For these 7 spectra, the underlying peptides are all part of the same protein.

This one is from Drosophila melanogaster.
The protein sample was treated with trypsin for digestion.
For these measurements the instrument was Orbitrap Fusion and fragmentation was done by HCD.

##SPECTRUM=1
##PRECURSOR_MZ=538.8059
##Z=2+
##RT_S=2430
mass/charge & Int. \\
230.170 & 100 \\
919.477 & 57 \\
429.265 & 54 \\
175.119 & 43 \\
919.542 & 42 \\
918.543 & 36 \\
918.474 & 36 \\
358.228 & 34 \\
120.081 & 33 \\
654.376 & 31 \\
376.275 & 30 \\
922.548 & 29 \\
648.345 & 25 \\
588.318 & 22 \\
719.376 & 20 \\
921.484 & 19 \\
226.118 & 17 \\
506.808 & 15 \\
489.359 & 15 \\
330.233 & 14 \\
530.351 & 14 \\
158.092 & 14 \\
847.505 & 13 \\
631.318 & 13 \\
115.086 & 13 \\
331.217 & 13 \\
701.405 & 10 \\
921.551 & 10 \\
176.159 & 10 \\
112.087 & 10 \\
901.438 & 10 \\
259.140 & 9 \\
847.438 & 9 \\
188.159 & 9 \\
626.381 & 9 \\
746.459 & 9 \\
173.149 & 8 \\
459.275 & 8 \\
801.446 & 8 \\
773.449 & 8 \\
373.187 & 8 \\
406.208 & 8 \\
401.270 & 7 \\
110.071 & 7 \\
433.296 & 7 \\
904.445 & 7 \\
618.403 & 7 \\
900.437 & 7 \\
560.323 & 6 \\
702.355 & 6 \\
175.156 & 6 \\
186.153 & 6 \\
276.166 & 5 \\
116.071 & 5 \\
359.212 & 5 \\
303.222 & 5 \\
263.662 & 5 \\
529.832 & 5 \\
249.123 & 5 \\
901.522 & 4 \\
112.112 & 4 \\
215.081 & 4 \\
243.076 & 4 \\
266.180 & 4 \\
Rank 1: [+229.1629]-QAPQFTR - very likely
Fragment ions: 230.170 whole tag; 429.265 b2; 175.119 y1; 358.228 b1; 120.081 immonium F; 654.376 b4; 648.345 y5; 719.376 y6; 330.233 a1; 158.092 y1-NH3; 631.318 y5-NH3; 112.087 immonium R-NH3; 259.140 y2-NH3; 626.381 a4; 801.446 b5; 773.449 a5; 373.187 internal-PQF; 406.208 y3-NH3; 401.270 a2; 702.355 y6-NH3; 276.166 y2

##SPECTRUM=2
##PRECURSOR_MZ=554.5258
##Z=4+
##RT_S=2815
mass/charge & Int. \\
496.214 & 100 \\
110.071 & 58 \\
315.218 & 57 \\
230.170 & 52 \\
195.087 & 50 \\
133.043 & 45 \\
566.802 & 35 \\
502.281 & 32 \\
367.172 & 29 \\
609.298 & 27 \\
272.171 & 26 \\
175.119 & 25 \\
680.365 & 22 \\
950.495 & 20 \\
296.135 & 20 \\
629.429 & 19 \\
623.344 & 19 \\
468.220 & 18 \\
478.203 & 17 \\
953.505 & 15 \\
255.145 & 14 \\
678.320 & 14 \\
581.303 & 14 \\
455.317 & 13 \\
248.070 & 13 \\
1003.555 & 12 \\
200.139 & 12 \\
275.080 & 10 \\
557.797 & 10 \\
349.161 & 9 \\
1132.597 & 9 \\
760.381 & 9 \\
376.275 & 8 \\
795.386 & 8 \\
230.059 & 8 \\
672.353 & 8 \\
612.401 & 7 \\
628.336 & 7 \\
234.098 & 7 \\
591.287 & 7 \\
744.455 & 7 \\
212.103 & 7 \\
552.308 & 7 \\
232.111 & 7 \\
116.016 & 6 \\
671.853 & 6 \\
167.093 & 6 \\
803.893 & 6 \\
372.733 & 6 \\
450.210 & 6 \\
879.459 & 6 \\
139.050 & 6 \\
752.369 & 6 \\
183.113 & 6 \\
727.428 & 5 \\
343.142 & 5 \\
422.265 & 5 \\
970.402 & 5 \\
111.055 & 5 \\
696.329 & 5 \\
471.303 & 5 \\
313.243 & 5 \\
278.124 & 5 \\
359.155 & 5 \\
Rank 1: HGTAEISC[+57.0215]NLEC[+57.0215]VDK[+229.1629]PR - near certain
Fragment ions: 496.214 b5; 110.071 immonium H; 315.218 y3^2; 230.170 whole tag; 195.087 b2; 133.043 immonium C(cam); 566.802 y7^2; 502.281 y6^2; 367.172 b4; 609.298 b6; 272.171 y2; 175.119 y1; 680.365 y9^2; 296.135 b3; 629.429 y3; 623.344 y8^2; 468.220 a5; 478.203 b5-H2O; 255.145 y2-NH3; 678.320 b7-H2O; 581.303 a6; 455.317 internal-K[+229.1629]P; 248.070 internal-SC[+57.0215]; 1003.555 y6; 275.080 internal-C[+57.0215]N; 557.797 y7-H2O^2; 349.161 b4-H2O; 1132.597 y7; 760.381 y10^2; 795.386 y11-NH3^2; 230.059 internal-SC[+57.0215]-H2O; 672.353 y9-NH3^2 iso1; 612.401 y3-NH3; 591.287 b6-H2O; 744.455 y4; 671.853 y9-NH3^2; 167.093 a2; 803.893 y11^2; 372.733 y4^2; 727.428 y4-NH3; 422.265 y5^2; 970.402 b9; 696.329 b7; 278.124 b3-H2O; 359.155 internal-GTAE

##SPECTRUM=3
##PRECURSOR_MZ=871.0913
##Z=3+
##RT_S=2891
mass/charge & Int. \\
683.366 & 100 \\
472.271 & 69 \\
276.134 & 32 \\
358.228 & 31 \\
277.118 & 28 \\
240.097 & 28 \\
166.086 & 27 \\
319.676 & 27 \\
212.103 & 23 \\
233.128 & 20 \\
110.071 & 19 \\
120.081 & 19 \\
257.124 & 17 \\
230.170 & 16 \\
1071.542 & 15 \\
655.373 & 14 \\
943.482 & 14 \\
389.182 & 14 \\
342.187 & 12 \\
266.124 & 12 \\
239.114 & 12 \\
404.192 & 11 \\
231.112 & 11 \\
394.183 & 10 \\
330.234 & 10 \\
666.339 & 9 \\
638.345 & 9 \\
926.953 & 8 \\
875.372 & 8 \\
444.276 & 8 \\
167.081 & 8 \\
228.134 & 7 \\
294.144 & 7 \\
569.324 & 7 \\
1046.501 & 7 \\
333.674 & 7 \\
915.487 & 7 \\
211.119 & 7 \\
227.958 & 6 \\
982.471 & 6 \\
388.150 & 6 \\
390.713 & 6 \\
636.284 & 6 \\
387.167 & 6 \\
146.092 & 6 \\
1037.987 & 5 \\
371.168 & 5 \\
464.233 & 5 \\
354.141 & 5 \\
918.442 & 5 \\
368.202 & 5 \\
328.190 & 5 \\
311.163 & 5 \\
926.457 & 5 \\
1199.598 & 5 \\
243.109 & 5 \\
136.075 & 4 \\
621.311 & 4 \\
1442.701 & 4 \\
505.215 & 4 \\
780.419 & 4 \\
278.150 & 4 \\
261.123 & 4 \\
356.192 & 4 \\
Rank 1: [+229.1629]-QNPNPYQQQNQQHQQVQQF - near certain
Fragment ions: 683.366 b4; 472.271 b2; 276.134 y2-H2O; 358.228 b1; 277.118 y2-NH3; 166.086 y1; 212.103 internal-NP; 233.128 internal-PY-CO; 110.071 immonium H; 120.081 immonium F; 257.124 internal-QQ; 230.170 whole tag; 1071.542 b7; 655.373 a4; 943.482 b6; 389.182 internal-PYQ; 266.124 internal-QH; 404.192 y3-H2O; 394.183 internal-QQH; 330.234 a1; 666.339 b4-NH3; 444.276 a2; 228.134 internal-QV; 294.144 y2; 569.324 b3; 915.487 a6; 371.168 internal-QQN; 926.457 b6-NH3; 1199.598 b8; 243.109 internal-QN; 136.075 immonium Y; 780.419 b5; 261.123 internal-PY; 356.192 internal-QQV

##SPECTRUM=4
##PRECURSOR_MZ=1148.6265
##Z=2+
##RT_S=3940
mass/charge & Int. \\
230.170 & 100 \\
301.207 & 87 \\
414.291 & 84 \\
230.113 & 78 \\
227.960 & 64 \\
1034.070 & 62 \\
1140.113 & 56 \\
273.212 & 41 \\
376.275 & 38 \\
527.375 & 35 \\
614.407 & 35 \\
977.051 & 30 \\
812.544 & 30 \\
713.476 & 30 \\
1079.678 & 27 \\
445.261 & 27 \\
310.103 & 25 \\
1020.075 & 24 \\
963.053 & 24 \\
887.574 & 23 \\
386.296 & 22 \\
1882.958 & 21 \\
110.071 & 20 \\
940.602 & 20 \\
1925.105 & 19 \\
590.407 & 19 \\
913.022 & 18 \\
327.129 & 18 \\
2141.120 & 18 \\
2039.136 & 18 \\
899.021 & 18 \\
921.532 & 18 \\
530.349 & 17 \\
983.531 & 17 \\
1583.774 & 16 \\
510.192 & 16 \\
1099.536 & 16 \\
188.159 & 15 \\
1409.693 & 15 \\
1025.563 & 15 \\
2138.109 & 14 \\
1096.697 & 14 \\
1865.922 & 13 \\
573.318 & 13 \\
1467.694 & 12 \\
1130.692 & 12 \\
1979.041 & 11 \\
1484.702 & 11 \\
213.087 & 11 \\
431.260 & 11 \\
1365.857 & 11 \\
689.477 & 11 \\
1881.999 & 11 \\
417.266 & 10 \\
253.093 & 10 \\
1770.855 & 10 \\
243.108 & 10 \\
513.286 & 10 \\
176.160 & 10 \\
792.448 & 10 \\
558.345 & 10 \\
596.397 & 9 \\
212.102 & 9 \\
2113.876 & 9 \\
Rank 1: [+229.1629]-AILSVVQRPSIEQSSQNPN - near certain
Fragment ions: 230.170 whole tag; 301.207 b1; 414.291 b2; 230.113 y2; 1034.070 b17^2; 1140.113 prec-NH3^2; 273.212 a1; 527.375 b3; 614.407 b4; 977.051 b16^2; 812.544 b6; 713.476 b5; 1079.678 b8-NH3; 386.296 a2; 1882.958 y17; 940.602 b7; 913.022 b15^2; 327.129 y3-NH3; 1583.774 y14; 1025.563 b17-NH3^2; 1096.697 b8; 1865.922 y17-NH3; 1484.702 y13; 213.087 y2-NH3; 243.108 internal-QN; 596.397 b4-H2O; 212.102 y2-H2O

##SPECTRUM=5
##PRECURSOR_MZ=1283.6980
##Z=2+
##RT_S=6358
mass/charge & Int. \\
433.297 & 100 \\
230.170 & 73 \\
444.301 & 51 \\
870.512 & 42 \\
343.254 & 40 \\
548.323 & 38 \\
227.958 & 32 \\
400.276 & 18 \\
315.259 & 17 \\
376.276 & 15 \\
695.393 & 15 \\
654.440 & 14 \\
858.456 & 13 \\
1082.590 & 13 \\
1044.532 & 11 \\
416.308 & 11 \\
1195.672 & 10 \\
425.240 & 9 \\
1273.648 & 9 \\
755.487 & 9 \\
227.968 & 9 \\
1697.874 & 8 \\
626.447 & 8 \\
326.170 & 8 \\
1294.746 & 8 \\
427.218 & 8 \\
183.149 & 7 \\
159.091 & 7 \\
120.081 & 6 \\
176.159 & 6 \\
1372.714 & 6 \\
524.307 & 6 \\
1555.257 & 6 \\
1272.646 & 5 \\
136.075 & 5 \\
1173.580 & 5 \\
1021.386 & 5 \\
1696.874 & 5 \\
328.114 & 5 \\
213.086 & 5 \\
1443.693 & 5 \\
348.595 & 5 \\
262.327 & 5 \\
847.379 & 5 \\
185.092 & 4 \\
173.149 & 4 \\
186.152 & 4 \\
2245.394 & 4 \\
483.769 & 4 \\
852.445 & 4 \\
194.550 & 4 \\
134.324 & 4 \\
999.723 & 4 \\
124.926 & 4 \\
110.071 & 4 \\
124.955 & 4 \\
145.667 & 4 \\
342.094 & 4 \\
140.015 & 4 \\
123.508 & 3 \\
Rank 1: [+229.1629]-LTPITDPDLVVEWYFN[+0.9840]GK[+229.1629] - near certain
Fragment ions: 433.297 y2; 230.170 whole tag; 444.301 b2; 870.512 b6; 343.254 b1; 548.323 y3; 315.259 a1; 376.276 y1; 695.393 y4; 654.440 b4; 858.456 y5; 1082.590 b8; 1044.532 y6; 416.308 a2; 1195.672 b9; 425.240 internal-PDLV; 755.487 b5; 1697.874 y12 iso1; 626.447 a4; 326.170 internal-PDL; 1294.746 b10; 427.218 internal-PITD; 159.091 immonium W; 120.081 immonium F; 524.307 internal-PDLVV; 1272.646 y8; 136.075 immonium Y; 1173.580 y7; 1696.874 y12; 328.114 internal-DPD; 213.086 internal-DP; 185.092 internal-DP-CO

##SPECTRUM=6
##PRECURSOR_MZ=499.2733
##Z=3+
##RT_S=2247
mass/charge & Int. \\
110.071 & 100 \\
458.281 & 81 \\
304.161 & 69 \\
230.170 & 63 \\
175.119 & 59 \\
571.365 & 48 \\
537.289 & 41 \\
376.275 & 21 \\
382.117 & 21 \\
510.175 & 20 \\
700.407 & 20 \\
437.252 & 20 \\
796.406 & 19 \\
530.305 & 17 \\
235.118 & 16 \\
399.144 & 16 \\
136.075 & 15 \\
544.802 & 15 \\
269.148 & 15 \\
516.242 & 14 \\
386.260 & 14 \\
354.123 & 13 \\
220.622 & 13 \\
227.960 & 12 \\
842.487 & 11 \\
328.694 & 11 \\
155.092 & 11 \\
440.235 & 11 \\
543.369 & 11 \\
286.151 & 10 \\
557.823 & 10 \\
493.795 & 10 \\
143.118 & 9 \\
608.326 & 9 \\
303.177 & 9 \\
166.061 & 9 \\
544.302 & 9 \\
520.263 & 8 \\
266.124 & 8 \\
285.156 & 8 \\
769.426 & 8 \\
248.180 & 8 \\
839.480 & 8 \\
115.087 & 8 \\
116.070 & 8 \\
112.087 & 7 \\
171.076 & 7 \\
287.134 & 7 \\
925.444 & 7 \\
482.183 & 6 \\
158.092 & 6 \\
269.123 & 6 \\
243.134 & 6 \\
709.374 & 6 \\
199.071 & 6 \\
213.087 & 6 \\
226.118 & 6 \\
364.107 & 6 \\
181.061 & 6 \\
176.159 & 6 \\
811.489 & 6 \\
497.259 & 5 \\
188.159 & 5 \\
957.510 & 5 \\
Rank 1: [+229.1629]-K[+100.0160]LESTAPHQR - very likely
Fragment ions: 110.071 immonium H; 458.281 b1; 230.170 whole tag; 175.119 y1; 571.365 b2; 537.289 y4; 700.407 b3; 796.406 y7; 235.118 internal-PH; 269.148 y4^2; 220.622 y3^2; 440.235 y3; 543.369 a2; 286.151 y2-NH3; 608.326 y5; 303.177 y2; 520.263 y4-NH3; 266.124 internal-HQ; 769.426 b4-H2O; 112.087 immonium R-NH3; 925.444 y8; 158.092 y1-NH3; 243.134 internal-LE; 709.374 y6

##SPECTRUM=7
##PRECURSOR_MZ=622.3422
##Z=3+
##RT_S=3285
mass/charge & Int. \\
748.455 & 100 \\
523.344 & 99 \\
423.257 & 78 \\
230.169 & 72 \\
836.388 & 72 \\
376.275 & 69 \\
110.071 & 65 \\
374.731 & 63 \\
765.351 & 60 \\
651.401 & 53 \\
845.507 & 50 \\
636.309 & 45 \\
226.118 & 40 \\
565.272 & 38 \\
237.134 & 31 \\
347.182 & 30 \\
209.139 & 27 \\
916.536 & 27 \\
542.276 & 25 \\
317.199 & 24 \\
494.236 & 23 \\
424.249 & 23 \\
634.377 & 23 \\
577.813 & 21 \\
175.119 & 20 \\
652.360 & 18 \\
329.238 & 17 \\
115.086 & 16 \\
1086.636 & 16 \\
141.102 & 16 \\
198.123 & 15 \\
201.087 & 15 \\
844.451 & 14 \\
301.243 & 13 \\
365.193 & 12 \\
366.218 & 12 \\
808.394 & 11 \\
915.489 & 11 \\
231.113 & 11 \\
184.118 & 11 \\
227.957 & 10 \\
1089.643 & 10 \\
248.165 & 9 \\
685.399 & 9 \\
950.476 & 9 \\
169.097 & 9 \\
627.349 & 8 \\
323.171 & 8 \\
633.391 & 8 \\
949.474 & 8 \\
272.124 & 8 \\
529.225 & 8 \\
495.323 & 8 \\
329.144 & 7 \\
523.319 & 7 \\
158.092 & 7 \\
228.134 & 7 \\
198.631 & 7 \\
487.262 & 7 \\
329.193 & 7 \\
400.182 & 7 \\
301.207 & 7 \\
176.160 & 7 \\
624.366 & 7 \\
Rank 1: HVQEAAEAIAPPQFK[+229.1629] - near certain
Fragment ions: 748.455 y4; 523.344 y2; 423.257 y5^2; 230.169 whole tag; 836.388 b8; 376.275 y1; 110.071 immonium H; 374.731 y4^2; 765.351 b7; 651.401 y3; 845.507 y5; 636.309 b6; 226.118 internal-PQ; 565.272 b5; 237.134 b2; 347.182 b3-H2O; 209.139 a2; 916.536 y6; 494.236 b4; 634.377 y3-NH3; 141.102 internal-AP-CO; 198.123 internal-PQ-CO; 201.087 internal-EA; 365.193 b3; 366.218 y4-NH3^2; 808.394 a8; 950.476 b9 iso1; 169.097 internal-AP; 323.171 internal-PPQ; 633.391 y3-H2O; 949.474 b9; 272.124 internal-EAA; 329.144 internal-QEA; 228.134 internal-VQ; 400.182 internal-QEAA

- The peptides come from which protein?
  Titin (sls, Q9I7U4).